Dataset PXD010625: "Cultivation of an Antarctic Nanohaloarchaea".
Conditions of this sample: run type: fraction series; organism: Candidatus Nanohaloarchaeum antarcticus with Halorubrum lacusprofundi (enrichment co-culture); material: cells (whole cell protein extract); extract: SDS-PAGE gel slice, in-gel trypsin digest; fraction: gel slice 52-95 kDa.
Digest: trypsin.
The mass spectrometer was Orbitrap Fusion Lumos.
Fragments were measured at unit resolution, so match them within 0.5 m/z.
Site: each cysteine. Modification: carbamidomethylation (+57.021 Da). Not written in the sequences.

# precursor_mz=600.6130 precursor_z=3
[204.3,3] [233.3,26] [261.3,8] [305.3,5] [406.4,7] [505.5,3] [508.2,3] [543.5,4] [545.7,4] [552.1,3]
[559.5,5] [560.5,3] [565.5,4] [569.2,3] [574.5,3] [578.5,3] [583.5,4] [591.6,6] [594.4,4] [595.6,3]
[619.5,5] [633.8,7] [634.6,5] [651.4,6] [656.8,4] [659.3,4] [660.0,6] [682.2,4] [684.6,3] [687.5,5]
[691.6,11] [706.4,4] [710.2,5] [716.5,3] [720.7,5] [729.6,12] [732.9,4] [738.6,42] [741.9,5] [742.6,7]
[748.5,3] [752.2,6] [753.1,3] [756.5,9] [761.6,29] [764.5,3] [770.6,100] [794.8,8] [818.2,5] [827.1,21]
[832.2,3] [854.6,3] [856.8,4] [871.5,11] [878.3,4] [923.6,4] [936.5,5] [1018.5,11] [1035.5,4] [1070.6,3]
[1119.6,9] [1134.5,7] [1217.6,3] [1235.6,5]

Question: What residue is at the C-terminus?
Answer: Lysine, K.

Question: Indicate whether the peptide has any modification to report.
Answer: Reportable modification: yes; oxidation on M6.

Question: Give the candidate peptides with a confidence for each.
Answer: FLGTDM[Oxidation]TFDHNVTTGK
Match confidence: 99%

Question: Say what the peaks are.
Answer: y2 = 204.3 | a2 = 233.3 | b2 = 261.3 | y3 = 305.3 | y4 = 406.4 | y5 = 505.5 | y6 = 619.5 | y11++ = 633.8 | y12++ = 691.6 | y13++ = 741.9 | b13++ = 748.5 | y7 = 756.5 | y14-H2O++ = 761.6 | b7-H2O = 764.5 | y14++ = 770.6 | y15++ = 827.1 | y8-NH3 = 854.6 | y8 = 871.5 | y9 = 1018.5 | y10 = 1119.6

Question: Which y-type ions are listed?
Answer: y2, y3, y4, y5, y6, y7, y8, y9, y10, y11, y12, y13, y14 and y15.

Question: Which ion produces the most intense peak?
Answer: The peak at m/z 770.6 belongs to y14++, i.e. the last 14 residues (GTDMTFDHNVTTGK), charge 2+.

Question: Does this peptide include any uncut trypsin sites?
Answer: No site was missed.

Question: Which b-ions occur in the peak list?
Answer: b2 and b13.